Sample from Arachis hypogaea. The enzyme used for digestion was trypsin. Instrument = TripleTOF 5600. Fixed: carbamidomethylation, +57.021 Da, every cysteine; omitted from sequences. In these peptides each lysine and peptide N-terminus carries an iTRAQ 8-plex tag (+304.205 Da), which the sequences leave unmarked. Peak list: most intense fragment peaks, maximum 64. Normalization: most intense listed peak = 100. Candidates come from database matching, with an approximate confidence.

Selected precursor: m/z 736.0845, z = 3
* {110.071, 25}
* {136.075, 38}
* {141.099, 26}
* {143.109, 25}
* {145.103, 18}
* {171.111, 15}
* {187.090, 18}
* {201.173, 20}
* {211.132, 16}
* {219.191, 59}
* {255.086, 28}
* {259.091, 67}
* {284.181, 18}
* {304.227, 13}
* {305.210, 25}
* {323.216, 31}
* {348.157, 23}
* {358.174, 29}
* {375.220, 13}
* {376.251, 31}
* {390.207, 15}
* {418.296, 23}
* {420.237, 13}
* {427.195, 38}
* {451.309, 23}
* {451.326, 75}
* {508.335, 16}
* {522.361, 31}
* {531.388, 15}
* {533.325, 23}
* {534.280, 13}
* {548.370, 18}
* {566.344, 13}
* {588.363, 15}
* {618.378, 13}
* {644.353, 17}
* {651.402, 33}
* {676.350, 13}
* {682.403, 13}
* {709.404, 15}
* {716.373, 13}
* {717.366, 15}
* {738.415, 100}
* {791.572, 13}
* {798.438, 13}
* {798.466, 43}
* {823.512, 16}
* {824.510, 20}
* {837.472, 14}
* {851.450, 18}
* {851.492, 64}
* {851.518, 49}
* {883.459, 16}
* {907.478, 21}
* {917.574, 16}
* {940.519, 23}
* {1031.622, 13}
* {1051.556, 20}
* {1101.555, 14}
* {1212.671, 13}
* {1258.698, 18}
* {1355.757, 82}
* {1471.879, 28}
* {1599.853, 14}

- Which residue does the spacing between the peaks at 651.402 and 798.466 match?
  Taking the difference yields 147.064, in agreement with phenylalanine (F), residue mass 147.068.

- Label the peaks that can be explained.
  451.33 y1, 522.36 y2, 651.40 y3, 798.47 y4, 1258.70 y8, 1355.76 y9, 376.25 b1, 738.42 b5, 851.49 b6, 907.48 y14-17^2+, 348.16 int(PYS), 390.21 int(LFE), 136.08 Imm-Y

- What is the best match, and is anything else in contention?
  #1 AASFGIPPYSLFEAK | 0.99

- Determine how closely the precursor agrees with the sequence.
  Compared with the calculated m/z (736.0838), the error amounts to +1.0 ppm.

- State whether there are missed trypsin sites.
  None were missed.